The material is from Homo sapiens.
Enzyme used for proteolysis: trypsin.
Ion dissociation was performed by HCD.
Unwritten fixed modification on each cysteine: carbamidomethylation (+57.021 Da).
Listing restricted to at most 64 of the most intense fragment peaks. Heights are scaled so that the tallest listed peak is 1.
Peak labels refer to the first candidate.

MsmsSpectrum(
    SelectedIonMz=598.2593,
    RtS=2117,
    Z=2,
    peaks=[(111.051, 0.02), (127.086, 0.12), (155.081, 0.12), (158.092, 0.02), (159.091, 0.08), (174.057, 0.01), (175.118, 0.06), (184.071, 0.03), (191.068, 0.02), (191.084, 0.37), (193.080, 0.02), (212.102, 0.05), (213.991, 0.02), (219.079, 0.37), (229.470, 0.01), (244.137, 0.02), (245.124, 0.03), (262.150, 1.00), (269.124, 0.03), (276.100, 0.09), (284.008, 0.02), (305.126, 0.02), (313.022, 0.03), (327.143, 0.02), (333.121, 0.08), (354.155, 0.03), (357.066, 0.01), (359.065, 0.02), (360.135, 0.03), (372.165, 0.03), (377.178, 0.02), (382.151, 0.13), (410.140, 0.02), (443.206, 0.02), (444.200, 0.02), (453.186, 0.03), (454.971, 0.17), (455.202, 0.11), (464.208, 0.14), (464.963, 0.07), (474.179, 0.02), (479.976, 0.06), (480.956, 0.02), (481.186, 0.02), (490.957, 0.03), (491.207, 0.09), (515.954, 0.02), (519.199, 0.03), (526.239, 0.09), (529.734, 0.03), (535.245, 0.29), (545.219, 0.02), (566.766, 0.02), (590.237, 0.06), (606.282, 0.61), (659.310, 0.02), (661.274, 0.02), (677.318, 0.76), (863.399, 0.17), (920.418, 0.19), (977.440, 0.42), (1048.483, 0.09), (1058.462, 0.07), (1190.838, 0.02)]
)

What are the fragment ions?
y1 +R at 175.12 | y2 +S at 262.15 | y3 +D at 377.18 | y4 +S at 464.21 | y5 +A at 535.25 | y6 +A at 606.28 | y7 +A at 677.32 | y8 +W at 863.40 | y9 +G at 920.42 | y10 +G at 977.44 | y11 +A at 1048.48 | b2 +M(ox)A at 219.08 | b3 +G at 276.10 | b4 +G at 333.12 | b5 +W at 519.20 | b6 +A at 590.24 | b7 +A at 661.27 | y1-NH3 at 158.09 | y2-H2O at 244.14 | y2-NH3 at 245.12 | y7-H2O at 659.31 | b2-CH4SO at 155.08 | b3-CH4SO at 212.10 | b4-CH4SO at 269.12 | b5-CH4SO at 455.20 | b6-CH4SO at 526.24 | a2 at 191.08 | a4 at 305.13 | a5 at 491.21 | int AGGW at 372.17 | Imm-W at 159.09

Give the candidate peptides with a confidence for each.
M(ox)AGGWAAASDSR
How sure: 99%

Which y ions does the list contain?
y1, y2, y3, y4, y5, y6, y7, y8, y9, y10 and y11.

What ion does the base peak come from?
The signal at m/z 262.150 is annotated y2: the last 2 residues (SR), charge 1+.

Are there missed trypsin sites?
None present.

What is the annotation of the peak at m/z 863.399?
The annotation at m/z 863.399 is y8, which stands for the last 8 residues (WAAASDSR), charge 1+.